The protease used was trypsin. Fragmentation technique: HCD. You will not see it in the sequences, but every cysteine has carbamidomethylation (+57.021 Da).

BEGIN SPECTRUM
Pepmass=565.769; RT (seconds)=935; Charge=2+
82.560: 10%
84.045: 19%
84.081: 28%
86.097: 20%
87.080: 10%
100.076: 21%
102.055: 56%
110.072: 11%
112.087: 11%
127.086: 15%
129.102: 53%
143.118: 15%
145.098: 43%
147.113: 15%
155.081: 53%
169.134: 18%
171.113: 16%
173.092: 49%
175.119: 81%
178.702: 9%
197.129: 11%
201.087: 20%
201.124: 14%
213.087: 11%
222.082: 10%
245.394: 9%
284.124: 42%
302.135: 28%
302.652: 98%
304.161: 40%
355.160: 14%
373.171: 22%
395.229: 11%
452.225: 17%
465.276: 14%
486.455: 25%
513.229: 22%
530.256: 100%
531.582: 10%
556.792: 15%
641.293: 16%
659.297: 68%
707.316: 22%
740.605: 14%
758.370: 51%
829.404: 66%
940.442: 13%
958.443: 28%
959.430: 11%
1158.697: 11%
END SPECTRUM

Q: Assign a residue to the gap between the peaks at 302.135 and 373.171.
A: A difference of 71.036 is observed; it matches alanine (A), residue mass 71.037.

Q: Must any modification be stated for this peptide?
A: None to report.

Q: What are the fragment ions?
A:
y1: 175.12
y2: 304.16
y4: 530.26
y5: 659.30
y6: 758.37
y7: 829.40
y8: 958.44
b2: 173.09
b3: 302.14
b4: 373.17
y4-NH3: 513.23
y5-H2O: 641.29
y8-H2O: 940.44
b2-H2O: 155.08
b3-H2O: 284.12
b4-H2O: 355.16
a2: 145.10
internal-AV-CO: 143.12
internal-AV: 171.11
internal-EA: 201.09
immonium E-H2O: 84.05
immonium E: 102.06
immonium R-NH3: 112.09

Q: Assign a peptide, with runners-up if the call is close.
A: ATEAVEPEER, probability 0.99

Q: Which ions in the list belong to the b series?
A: b2, b3 and b4.

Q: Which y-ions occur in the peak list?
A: y1, y2, y4, y5, y6, y7 and y8.